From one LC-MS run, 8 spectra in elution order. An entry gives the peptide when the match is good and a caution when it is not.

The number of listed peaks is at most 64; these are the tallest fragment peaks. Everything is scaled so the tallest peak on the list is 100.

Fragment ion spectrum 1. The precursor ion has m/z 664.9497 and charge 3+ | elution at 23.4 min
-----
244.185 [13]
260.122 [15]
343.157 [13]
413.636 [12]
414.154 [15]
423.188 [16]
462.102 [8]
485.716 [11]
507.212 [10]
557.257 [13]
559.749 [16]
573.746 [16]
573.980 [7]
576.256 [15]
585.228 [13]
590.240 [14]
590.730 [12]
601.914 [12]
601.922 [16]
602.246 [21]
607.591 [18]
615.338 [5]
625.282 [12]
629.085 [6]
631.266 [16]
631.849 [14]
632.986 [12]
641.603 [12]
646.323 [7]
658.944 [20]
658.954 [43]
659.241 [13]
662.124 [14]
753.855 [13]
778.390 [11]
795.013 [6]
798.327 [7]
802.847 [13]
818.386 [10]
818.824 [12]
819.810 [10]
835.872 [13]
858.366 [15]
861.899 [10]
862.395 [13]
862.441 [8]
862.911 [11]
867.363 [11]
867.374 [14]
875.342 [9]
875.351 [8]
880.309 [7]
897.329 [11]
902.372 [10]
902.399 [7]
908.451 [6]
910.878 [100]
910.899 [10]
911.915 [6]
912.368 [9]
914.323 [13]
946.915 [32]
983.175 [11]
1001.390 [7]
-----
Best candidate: TASETRSEGS(+79.97)EYEEIPK (85%)
Marked peaks: b3 (260.122) | b8-NH3^2 (423.188) | y15^3 (607.591) | y5 (615.338) | y11-H3PO4^2 (625.282) | y16^3 (631.266) | b6 (646.323) | prec-H2O^3 (658.954) | y13-H3PO4^2 (753.855) | y6 (778.390) | y13^2 (802.847) | y14-H3PO4^2 (818.386) | y14-H2O^2 (858.366) | y15-H3PO4^2 (861.899) | b8 (862.395) | y14^2 (867.363) | b15^2 (875.342) | b9-NH3 (902.372) | y15^2 (910.878)

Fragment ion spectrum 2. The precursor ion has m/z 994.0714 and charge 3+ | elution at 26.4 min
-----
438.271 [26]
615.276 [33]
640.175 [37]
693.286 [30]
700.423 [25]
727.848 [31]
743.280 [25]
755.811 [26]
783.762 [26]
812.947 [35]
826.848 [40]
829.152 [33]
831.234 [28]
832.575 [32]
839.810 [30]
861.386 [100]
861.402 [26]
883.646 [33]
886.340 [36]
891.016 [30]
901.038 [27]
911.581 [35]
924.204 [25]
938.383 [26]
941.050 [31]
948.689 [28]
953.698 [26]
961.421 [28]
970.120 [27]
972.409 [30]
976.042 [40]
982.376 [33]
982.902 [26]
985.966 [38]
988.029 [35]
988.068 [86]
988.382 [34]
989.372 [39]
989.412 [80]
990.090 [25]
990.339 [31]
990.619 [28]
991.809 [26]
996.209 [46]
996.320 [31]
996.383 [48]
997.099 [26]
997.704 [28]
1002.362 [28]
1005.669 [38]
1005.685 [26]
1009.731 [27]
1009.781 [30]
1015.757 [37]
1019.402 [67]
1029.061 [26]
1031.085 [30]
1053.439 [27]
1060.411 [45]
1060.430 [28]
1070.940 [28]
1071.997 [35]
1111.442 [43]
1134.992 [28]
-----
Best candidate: no reliable match

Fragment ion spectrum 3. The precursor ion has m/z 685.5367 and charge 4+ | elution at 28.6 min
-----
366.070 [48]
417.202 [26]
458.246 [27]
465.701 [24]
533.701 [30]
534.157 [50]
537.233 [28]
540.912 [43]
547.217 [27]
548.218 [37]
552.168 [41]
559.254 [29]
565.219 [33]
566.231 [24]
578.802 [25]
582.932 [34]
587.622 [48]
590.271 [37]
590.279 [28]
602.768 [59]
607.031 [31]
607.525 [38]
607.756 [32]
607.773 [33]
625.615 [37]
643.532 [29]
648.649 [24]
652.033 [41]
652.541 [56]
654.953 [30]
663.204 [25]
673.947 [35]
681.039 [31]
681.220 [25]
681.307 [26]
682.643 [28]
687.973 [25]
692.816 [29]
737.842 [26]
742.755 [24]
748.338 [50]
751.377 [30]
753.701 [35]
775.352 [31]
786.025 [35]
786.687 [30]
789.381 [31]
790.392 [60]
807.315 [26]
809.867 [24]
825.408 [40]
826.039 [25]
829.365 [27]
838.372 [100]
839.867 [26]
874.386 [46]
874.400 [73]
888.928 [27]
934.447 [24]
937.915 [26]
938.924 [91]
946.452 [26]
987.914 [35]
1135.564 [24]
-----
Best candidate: ESS(+79.97)PAEPSQAGAYDRLS(+79.97)PHHWEK (65%); or ES(+79.97)SPAEPSQAGAYDRLS(+79.97)PHHWEK (20%)
The doubt is over which residue is modified.
Marked peaks (top candidate): b3-H2O (366.070) | y6^2 (417.202) | b5-H2O (534.157) | b5 (552.168) | y13^3 (559.254) | y14^3 (582.932) | y15^3 (625.615) | b6-H2O (663.204) | prec-H2O^4 (681.039) | b6 (681.220) | y10^2 (692.816) | y20^3 (786.025) | y13-H3PO4^2 (789.381) | y12^2 (809.867) | y13-H2O^2 (829.365) | y13^2 (838.372) | y15-H3PO4^2 (888.928) | y15^2 (937.915)

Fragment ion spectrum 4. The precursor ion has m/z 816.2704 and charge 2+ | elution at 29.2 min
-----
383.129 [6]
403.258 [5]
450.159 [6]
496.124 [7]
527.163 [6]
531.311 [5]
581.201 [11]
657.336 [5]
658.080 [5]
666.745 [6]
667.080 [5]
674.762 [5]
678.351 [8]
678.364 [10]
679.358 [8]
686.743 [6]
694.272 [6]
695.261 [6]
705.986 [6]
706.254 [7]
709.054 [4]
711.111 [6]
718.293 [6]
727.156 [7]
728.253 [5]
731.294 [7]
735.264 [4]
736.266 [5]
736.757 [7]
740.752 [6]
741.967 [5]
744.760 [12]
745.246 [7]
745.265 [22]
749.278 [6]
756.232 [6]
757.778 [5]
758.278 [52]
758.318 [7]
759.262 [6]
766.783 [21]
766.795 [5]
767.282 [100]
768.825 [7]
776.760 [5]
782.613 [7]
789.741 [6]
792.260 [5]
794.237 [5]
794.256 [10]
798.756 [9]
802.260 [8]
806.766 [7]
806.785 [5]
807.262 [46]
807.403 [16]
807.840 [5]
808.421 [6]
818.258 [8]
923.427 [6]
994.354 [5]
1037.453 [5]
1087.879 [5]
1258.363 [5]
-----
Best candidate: no confident match

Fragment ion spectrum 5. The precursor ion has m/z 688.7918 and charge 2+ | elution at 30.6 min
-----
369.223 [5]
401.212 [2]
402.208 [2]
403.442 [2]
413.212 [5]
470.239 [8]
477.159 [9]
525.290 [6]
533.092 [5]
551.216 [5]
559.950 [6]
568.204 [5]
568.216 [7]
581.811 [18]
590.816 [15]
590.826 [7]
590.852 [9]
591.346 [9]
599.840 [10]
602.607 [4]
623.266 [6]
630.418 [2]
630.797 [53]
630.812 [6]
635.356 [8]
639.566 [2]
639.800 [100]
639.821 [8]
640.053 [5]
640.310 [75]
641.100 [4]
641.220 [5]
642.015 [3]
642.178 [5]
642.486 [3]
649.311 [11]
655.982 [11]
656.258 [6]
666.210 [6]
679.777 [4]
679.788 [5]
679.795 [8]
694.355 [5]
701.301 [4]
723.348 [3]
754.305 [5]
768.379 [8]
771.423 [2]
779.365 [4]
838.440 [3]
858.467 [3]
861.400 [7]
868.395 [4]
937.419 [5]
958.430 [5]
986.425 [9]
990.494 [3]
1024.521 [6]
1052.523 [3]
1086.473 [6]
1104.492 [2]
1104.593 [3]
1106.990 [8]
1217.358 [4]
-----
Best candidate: RWS(+79.97)IVSS(+79.97)PER (65%); or RWSIVS(+79.97)S(+79.97)PER (15%); or RWS(+79.97)IVS(+79.97)SPER (10%)
The doubt is over which residue is modified.
Marked peaks (top candidate): y3 (401.212) | y4-H3PO4 (470.239) | b4-H3PO4 (525.290) | y4 (568.216) | b4 (623.266) | prec-H3PO4^2 (639.800) | prec-H2O^2 (679.788) | y6 (754.305) | b9-H3PO4 (1104.492)

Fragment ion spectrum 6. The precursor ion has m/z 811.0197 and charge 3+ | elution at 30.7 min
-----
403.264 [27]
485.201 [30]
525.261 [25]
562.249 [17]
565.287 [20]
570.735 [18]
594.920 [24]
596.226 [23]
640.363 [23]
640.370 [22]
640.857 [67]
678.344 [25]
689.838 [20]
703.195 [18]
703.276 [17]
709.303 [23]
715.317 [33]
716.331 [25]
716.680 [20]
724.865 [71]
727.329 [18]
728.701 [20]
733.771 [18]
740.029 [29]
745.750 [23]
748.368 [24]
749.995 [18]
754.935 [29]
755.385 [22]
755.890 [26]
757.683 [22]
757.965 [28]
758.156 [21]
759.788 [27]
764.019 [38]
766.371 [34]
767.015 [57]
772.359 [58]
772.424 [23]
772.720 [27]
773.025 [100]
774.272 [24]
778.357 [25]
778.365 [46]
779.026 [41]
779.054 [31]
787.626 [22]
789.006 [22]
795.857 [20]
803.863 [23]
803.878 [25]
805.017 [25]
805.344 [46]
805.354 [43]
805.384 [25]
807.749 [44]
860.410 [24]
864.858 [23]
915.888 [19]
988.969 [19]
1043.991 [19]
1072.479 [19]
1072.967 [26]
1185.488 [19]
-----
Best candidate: ADTS(+79.97)QEIC(+57.02)S(+79.97)PRLPISASHSSK (60%); or ADTS(+79.97)QEIC(+57.02)SPRLPISAS(+79.97)HSSK (5%); or ADT(+79.97)SQEIC(+57.02)S(+79.97)PRLPISASHSSK (5%); or ADTS(+79.97)QEIC(+57.02)SPRLPIS(+79.97)ASHSSK (5%)
The doubt is over which residue is modified.
Marked peaks (top candidate): b5-H3PO4 (485.201) | y12^2 (640.363) | y18^3 (715.317) | b7-H3PO4 (727.329) | b12^2 (759.788) | prec-H3PO4^3 (778.357) | y14^2 (803.878) | prec-H2O^3 (805.017) | prec-NH3^3 (805.344) | prec-H2O^3 M+1 (805.354) | y15^2 (860.410) | b14^2 (864.858) | y17^2 (988.969) | y18^2 (1072.479)

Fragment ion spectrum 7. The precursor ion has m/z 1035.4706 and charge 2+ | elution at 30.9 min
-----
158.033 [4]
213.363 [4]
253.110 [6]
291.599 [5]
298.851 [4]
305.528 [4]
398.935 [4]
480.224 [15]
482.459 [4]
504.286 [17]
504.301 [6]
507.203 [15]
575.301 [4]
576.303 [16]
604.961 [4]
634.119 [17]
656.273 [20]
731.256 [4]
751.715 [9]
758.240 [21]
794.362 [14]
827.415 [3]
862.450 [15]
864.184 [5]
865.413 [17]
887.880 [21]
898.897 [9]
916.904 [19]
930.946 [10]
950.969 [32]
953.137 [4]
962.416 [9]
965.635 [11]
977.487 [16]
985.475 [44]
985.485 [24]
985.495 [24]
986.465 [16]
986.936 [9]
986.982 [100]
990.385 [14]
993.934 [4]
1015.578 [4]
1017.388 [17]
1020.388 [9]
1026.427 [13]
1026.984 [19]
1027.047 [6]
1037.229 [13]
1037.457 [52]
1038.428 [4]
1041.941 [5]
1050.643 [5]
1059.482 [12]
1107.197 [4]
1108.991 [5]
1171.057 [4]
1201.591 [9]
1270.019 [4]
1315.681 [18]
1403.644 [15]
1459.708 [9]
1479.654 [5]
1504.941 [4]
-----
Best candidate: KAS(+79.97)IGYTYEDSTVAEVEK (30%); or KASIGYT(+79.97)YEDSTVAEVEK (15%); or KASIGY(+79.97)TYEDSTVAEVEK (15%); or KASIGYTY(+79.97)EDSTVAEVEK (10%)
The doubt is over which residue is modified.
Marked peaks (top candidate): b4 (480.224) | y5 (575.301) | y8 (862.450) | b17^2 (962.416) | y9 (977.487) | prec-H3PO4^2 (986.465)

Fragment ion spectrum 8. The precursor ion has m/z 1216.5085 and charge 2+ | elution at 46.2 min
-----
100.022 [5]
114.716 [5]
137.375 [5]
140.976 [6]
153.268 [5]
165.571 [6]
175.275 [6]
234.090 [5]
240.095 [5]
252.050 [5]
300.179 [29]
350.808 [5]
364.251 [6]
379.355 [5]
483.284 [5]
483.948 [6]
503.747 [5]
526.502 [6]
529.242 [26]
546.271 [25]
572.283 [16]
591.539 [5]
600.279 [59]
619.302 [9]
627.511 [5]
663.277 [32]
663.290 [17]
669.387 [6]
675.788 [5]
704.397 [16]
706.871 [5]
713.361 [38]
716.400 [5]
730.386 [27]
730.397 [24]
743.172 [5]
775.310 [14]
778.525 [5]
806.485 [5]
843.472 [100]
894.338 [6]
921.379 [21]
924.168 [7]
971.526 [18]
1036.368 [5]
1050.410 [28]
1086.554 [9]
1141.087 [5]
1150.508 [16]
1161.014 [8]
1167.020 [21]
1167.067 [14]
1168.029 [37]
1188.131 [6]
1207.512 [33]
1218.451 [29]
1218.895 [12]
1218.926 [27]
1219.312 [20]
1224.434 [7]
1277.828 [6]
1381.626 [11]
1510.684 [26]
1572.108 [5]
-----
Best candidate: none found

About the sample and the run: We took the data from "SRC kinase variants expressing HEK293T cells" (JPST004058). Species sampled: Homo sapiens. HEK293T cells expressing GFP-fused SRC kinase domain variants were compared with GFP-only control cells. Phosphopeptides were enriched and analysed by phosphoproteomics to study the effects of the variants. Experimental condition: strain: HEK293T; material: cell lysate; extract: TiO2 phosphopeptide enrichment; genotype: GFP only (control). Proteolytic enzyme: trypsin.